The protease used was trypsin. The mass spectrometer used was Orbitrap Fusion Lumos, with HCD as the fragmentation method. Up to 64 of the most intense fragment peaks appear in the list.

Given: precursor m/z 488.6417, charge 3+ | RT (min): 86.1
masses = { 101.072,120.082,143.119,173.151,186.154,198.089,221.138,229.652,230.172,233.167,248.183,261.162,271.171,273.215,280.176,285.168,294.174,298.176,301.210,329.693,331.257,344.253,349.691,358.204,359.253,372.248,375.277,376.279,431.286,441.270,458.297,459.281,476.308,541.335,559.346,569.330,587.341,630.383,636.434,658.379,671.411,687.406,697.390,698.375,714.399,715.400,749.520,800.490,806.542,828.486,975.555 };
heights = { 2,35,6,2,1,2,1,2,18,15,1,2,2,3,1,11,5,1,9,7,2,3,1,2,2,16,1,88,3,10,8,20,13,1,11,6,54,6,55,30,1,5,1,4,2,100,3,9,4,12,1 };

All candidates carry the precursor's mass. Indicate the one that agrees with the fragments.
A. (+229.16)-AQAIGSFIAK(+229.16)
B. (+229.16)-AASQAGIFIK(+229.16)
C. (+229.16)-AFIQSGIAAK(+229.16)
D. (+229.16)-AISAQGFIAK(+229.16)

Option B. Totals of matched b and y ions: 2 for A, 12 for B, 2 for C and 2 for D.

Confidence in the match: very strong, 99%
Peak annotations: 376.279: y1+ +K(+229.16); 636.434: y3+ +FI; 749.520: y4+ +I; 806.542: y5+ +G; 301.210: b1+ +(+229.16)-A; 372.248: b2+ +A; 459.281: b3+ +S; 587.341: b4+ +Q; 658.379: b5+ +A; 715.400: b6+ +G; 828.486: b7+ +I; 975.555: b8+ +F; 359.253: y1-NH3+; 441.270: b3-H2O+; 569.330: b4-H2O+; 697.390: b6-H2O+; 698.375: b6-NH3+; 273.215: a1+; 344.253: a2+; 431.286: a3+; 559.346: a4+; 630.383: a5+; 687.406: a6+; 800.490: a7+; 233.167: int IF-CO; 261.162: int IF; 101.072: imm(Q); 120.082: imm(F); 230.172: whole tag